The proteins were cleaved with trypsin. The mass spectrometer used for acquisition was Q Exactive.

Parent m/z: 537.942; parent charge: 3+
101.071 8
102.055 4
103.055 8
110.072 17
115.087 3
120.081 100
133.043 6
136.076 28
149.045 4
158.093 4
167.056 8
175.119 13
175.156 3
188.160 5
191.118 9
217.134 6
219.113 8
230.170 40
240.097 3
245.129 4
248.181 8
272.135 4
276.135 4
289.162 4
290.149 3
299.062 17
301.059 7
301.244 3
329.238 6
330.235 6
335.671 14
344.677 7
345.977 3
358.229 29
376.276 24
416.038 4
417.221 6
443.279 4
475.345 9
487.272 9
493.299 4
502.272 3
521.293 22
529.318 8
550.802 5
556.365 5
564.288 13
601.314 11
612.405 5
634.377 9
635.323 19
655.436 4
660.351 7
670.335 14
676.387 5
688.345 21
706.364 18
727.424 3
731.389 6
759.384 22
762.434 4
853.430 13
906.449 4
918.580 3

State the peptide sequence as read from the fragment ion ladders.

Precursor m/z 537.942 at 3+ works out to 1610.804 Da neutral mass.

From the C-terminus, the y series, with water plus one proton (19.018) as its origin:
y1 175.119: +156.101 = R
y2 289.162: +114.043 = N
y3 417.221: +128.059 = Q
y4 564.288: +147.067 = F
y5 635.323: +71.035 = A
y6 706.364: +71.041 = A
y7 853.430: +147.066 = F
Going from the last y ion to the whole peptide (MH+): 758.38 = a gap, left open

The b series is read from the N-terminus and starts from a proton (1.007):
b1 358.229: +357.222 = Q with the terminal +229.16
b2 487.272: +129.043 = E
b3 601.314: +114.042 = N
b4 688.345: +87.031 = S
b5 759.384: +71.039 = A
b6 906.449: +147.065 = F

For the matched peptide, [TMT6plex]-QENSAFAAFQNR, the calculated mass is 1610.800 Da.

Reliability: high
Identified fragments: Imm-Q 101.071 | Imm-E 102.055 | Imm-F 120.081 | y1-NH3 158.093 | y1 175.119 | int. AF-CO 191.118 | int. AF 219.113 | whole tag 230.170 | y2-NH3 272.135 | int. FQ 276.135 | y2 289.162 | int. AFA 290.149 | a1 330.235 | b1 358.229 | y3 417.221 | b2 487.272 | y4 564.288 | b3 601.314 | y5 635.323 | a4 660.351 | b4-H2O 670.335 | b4 688.345 | y6 706.364 | a5 731.389 | b5 759.384 | y7 853.430 | b6 906.449